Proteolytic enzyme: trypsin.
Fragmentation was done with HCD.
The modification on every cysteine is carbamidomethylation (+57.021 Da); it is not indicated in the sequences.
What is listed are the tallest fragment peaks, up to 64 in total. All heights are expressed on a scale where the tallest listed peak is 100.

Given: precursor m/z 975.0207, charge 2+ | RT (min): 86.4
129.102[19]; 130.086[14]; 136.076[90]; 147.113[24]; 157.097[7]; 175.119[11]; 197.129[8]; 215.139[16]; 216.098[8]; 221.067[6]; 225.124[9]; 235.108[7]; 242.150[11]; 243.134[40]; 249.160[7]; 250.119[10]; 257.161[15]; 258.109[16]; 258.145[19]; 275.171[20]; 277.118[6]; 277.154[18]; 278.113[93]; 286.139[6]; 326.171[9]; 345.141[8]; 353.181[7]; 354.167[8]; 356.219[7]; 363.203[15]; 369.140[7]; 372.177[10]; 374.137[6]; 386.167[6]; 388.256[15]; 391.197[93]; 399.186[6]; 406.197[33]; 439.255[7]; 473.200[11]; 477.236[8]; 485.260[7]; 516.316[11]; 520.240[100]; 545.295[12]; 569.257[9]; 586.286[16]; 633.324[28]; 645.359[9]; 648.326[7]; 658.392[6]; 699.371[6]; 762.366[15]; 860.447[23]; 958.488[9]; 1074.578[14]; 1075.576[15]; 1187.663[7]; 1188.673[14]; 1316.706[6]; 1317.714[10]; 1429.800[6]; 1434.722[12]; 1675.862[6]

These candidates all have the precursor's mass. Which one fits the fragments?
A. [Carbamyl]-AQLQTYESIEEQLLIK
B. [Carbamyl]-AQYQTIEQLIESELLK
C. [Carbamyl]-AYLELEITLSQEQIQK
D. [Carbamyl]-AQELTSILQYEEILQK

C = [Carbamyl]-AYLELEITLSQEQIQK.

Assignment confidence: almost certain, 99%
Assigned peaks:
* 129.102 = y(1)-H2O
* 130.086 = y(1)-NH3
* 136.076 = imm(Y)
* 147.113 = y(1)
* 197.129 = internal-IT-H2O
* 215.139 = internal-IT
* 216.098 = internal-SQ
* 225.124 = internal-LE-H2O
* 242.150 = internal-QI
* 243.134 = internal-LE
* 249.160 = internal-YL-CO
* 250.119 = a(2)
* 257.161 = y(2)-H2O
* 258.109 = internal-QE
* 258.145 = y(2)-NH3
* 275.171 = y(2)
* 277.154 = internal-YL
* 278.113 = b(2)
* 345.141 = internal-SQE
* 354.167 = internal-ELE-H2O
* 356.219 = internal-LEL
* 363.203 = a(3)
* 372.177 = internal-ELE
* 386.167 = internal-QEQ
* 388.256 = y(3)
* 391.197 = b(3)
* 406.197 = internal-YLE
* 473.200 = internal-SQEQ
* 485.260 = internal-LELE
* 516.316 = y(4)
* 520.240 = b(4)
* 633.324 = b(5)
* 645.359 = y(5)
* 762.366 = b(6)
* 860.447 = y(7)
* 958.488 = b(8)-H2O
* 1074.578 = y(9)
* 1075.576 = y(9) M+1
* 1187.663 = y(10)
* 1316.706 = y(11)
* 1429.800 = y(12)